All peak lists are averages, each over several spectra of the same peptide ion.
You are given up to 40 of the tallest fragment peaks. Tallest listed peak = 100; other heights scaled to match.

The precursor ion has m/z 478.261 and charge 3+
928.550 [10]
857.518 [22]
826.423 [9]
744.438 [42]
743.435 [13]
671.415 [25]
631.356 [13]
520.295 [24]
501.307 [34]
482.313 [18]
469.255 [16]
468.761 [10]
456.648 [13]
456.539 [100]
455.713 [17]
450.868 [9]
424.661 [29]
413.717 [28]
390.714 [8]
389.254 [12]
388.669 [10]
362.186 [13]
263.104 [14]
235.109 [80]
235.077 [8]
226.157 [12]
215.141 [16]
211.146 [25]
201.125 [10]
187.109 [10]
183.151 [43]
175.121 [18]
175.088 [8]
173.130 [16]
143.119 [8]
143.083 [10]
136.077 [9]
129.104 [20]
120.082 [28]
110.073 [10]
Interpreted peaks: y4 at 501.307, y6 +GL at 671.415, y9 +SGI at 928.550, b2 +DF at 263.104, y1-18 at 129.104, a2 at 235.109, immonium F at 120.082
Candidate: DFELSGIGLPKEK (90%)
Molecular formula: C65H105N15O21
Bonds covered: 4 of 12
Source protein: Oligopeptidase A (prlC, P27298)
Position in protein: 136-148
Organism: Escherichia coli
Residues whose order the peaks leave open: D1-F2, E3-L4, S5-I7, G8-L9, P10-K13

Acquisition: The biological material was derived from Escherichia coli. The fragmentation method was HCD.